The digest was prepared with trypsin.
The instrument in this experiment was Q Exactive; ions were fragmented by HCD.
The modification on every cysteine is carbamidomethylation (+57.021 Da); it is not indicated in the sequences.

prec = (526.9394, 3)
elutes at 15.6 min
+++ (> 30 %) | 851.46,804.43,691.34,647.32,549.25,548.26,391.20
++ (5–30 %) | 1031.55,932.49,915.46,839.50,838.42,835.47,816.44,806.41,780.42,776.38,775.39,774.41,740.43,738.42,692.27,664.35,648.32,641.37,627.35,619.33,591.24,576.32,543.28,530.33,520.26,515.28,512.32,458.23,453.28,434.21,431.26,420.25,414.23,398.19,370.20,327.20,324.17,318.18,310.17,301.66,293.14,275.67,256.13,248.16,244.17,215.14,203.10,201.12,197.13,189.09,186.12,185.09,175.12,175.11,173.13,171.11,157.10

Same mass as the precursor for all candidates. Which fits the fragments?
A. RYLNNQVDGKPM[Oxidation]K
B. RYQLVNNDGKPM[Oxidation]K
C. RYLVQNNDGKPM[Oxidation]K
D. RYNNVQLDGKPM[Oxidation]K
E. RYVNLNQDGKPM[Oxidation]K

Answer: D
b and y ions matched in the spectrum: 3 for A, 4 for B, 4 for C, 11 for D and 3 for E.

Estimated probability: 0.99
Fragment annotation:
391.20 → y3
576.32 → y5
691.34 → y6
804.43 → y7
932.49 → y8
1031.55 → y9
434.21 → b3
548.26 → b4
647.32 → b5
324.17 → b5++
775.39 → b6
327.20 → y3-CH4SO
627.35 → y6-CH4SO
740.43 → y7-CH4SO
915.46 → y8-NH3
458.23 → y8-NH3++
520.26 → a4
619.33 → a5
414.23 → int(LDGK)